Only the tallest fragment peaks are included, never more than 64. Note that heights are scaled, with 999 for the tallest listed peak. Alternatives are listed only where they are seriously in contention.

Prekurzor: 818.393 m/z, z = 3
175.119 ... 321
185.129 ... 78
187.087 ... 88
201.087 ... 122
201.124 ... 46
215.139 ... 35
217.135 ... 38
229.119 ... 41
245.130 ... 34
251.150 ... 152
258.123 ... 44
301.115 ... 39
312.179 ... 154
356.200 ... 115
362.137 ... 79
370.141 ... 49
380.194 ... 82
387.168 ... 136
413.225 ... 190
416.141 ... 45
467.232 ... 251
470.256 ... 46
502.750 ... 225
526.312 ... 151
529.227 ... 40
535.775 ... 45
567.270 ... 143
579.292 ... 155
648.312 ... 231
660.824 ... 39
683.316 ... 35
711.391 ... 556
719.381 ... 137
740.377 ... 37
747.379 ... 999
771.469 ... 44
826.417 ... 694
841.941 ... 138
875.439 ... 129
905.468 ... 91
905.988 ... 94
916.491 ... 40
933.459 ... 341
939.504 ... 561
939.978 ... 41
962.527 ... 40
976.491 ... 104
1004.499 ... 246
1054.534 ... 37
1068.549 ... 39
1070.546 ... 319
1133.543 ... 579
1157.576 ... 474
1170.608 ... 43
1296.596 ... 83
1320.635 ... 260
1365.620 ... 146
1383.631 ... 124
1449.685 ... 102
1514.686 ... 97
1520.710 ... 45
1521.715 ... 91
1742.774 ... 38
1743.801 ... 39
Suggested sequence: REFSGAVWAEYSMLDGQLTHR - 99%
Modified residues: none | Matched intensity: 85% | Source protein: TonB-dependent receptor (Pden_1368, A1B1S5) | Location: 269-289 | Precursor neutral mass: 2452.157 Da | Residues the ladder does not order: R1-A6, G16-Q17
What each peak is: 175.119 -> y1 +R; 312.179 -> y2 +H; 413.225 -> y3 +T; 526.312 -> y4 +L; 711.391 -> y6 +GQ; 356.200 -> y6²⁺; 826.417 -> y7 +D; 939.504 -> y8 +L; 470.256 -> y8²⁺; 1070.546 -> y9 +M; 535.775 -> y9²⁺; 1157.576 -> y10 +S; 579.292 -> y10²⁺; 1320.635 -> y11 +Y; 660.824 -> y11²⁺; 1449.685 -> y12 +E; 1520.710 -> y13 +A; 648.312 -> b6; 747.379 -> b7 +V; 933.459 -> b8 +W; 467.232 -> b8²⁺; 1004.499 -> b9 +A; 502.750 -> b9²⁺; 1133.543 -> b10 +E; 567.270 -> b10²⁺; 1296.596 -> b11 +Y; 1383.631 -> b12 +S; 1514.686 -> b13 +M; 1742.774 -> b15 +LD; 1365.620 -> b12-H2O; 683.316 -> b12-H2O²⁺; 719.381 -> a7; 905.468 -> a8; 201.087 -> internal AE; 201.124 -> internal LD-CO; 215.139 -> internal LT; 217.135 -> internal ML-CO; 229.119 -> internal LD; 245.130 -> internal ML; 258.123 -> internal WA; 301.115 -> internal DGQ; 387.168 -> internal WAE

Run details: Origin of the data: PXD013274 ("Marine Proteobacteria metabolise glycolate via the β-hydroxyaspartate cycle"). The analysed material came from Paracoccus denitrificans PD1222. Conditions of this sample: strain: PD1222; material: cells; time: mid-exponential phase; extract: SDS lysate, tryptic peptides (SP3). Protease for the digest: trypsin. These spectra were measured on Q Exactive.